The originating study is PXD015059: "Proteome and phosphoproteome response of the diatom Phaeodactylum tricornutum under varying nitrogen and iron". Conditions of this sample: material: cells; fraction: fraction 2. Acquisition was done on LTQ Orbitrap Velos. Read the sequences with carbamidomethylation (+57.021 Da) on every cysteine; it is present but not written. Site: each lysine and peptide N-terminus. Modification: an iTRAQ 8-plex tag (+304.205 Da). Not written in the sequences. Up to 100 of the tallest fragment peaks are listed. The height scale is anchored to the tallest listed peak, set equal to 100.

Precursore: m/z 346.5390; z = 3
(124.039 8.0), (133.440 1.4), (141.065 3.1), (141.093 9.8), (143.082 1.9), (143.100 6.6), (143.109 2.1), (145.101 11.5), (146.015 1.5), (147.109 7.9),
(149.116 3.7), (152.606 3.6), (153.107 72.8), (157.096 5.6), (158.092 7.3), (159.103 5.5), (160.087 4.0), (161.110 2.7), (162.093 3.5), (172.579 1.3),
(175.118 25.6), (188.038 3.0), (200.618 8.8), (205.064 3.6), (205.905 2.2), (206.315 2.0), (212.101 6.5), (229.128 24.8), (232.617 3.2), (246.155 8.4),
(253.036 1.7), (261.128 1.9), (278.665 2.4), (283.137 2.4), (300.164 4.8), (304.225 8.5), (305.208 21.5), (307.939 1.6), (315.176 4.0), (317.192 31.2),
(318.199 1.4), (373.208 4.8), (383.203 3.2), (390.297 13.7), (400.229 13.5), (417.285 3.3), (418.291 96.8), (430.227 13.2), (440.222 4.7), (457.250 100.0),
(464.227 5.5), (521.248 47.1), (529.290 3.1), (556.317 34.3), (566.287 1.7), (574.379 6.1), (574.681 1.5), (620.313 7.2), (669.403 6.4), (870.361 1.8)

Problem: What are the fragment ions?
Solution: 175.118 y1 | 246.155 y2 | 317.192 y3 | 464.227 y4 | 232.617 y4^2 | 521.248 y5 | 261.128 y5^2 | 620.313 y6 | 418.291 b1 | 574.379 b3 | 158.092 y1-17 | 229.128 y2-17 | 300.164 y3-17 | 400.229 y4-64 | 200.618 y4-64^2 | 457.250 y5-64 | 556.317 y6-64 | 390.297 a1 | 143.082 internal AA | 157.096 internal VG | 205.064 internal GM[Oxidation] | 305.208 whole tag | 318.199 y3 M+1

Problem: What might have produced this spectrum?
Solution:
1. LVGM[Oxidation]AAR [firm, 99%]

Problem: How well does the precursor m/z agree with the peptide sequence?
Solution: The deviation from the calculated m/z of 346.5408 is -5.2 ppm.

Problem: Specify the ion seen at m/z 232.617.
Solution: m/z 232.617 is identified as y4^2, representing the last 4 residues (MAAR), charge 2+.

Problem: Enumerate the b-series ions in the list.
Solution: b1 and b3.